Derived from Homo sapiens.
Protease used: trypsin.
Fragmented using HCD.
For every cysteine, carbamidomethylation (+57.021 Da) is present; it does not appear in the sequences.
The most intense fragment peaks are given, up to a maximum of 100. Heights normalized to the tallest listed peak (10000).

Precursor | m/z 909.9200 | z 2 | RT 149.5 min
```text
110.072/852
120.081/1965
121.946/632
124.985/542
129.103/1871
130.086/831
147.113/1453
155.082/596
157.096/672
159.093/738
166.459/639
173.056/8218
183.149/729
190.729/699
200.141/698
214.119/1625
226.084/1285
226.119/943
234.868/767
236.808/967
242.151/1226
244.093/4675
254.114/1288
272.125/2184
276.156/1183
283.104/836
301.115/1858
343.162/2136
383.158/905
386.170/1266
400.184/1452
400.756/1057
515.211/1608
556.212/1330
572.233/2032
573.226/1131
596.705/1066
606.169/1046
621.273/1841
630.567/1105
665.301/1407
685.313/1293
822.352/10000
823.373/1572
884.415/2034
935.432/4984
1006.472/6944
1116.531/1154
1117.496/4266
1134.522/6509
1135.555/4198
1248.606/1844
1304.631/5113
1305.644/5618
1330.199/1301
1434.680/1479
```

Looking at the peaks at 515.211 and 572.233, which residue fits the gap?
They sit 57.022 apart, and that matches glycine (G) (residue mass 57.021).

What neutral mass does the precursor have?
The value is 1817.825 Da, the product of (m/z − 1.00728) and 2.

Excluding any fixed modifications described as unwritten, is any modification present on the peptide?
Yes, it has carbamylation on the N-terminus.

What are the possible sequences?
[Carbamyl]-EVNEGIQALSNSEEEK
ID confidence: 0.99

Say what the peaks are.
- 129.103: y1-H2O
- 130.086: y1-NH3
- 147.113: y1
- 173.056: b1
- 214.119: int. VN
- 226.084: int. NE-H2O
- 242.151: int. IQ
- 244.093: int. NE
- 254.114: b2-H2O
- 272.125: b2
- 276.156: y2
- 283.104: int. NEG-H2O
- 301.115: int. NEG
- 343.162: int. VNE
- 386.170: b3
- 400.184: int. VNEG
- 515.211: b4
- 572.233: b5
- 621.273: y5
- 685.313: b6
- 822.352: y7
- 884.415: b8
- 935.432: y8
- 1006.472: y9
- 1117.496: y10-NH3
- 1134.522: y10
- 1304.631: y12
- 1305.644: y12 M+1

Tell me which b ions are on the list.
b1, b2, b3, b4, b5, b6 and b8.